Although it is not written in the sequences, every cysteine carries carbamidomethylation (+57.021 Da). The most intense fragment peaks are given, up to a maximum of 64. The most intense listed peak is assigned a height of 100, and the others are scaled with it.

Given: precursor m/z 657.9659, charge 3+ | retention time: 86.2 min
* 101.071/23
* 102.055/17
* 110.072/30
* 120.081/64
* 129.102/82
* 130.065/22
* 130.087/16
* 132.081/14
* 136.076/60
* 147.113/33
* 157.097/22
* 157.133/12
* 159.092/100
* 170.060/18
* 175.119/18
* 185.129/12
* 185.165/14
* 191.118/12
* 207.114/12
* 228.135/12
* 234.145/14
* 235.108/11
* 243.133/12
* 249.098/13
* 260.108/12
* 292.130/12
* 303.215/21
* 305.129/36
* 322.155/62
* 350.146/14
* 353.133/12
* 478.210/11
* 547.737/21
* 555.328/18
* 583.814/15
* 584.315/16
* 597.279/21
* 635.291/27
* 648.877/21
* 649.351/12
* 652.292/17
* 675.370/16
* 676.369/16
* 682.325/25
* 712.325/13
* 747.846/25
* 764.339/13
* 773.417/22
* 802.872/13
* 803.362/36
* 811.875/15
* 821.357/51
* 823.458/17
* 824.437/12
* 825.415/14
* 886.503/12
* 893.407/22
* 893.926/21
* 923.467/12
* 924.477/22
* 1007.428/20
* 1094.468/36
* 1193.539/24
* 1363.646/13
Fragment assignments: {"imm(W)": 159.092, "y1-H2O": 129.102, "a2": 322.155, "imm(Y)": 136.076, "y7": 821.357, "y9": 1094.468, "y1": 147.113, "y5": 635.291, "y13^2": 747.846, "y12^2": 682.325, "y10": 1193.539, "imm(Q)": 101.071, "y15^2": 893.407, "y2": 303.215, "y9^2": 547.737, "y8": 1007.428, "p-NH3^3": 652.292, "imm(E)": 102.055, "y1-NH3": 130.087, "y14^2": 811.875, "b2": 350.146, "y14-H2O^2": 802.872, "y6": 764.339, "y12": 1363.646, "int. YQ": 292.130, "int. QM": 260.108, "b3": 478.210}
Likeliest peptide: WYQMGIVSWGEGCDRK [0.99]
Formula: C87H126N24O25S2; Calculated monoisotopic mass: 1970.8767 Da; Explained intensity: 54%; Cleavages seen: 12 of 15; Protein: Prothrombin (F2, P19221); Protein positions: 579-594; Protein's organism: Mus musculus; Neutral mass: 1970.876 Da

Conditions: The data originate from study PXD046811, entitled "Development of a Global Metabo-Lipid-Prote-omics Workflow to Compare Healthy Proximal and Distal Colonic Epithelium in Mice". organism=Mus musculus. The sample: genotype: wild type; health: healthy. Peptides were generated by digestion with trypsin. Instrument used: Q Exactive HF-X. Fragmentation used: HCD.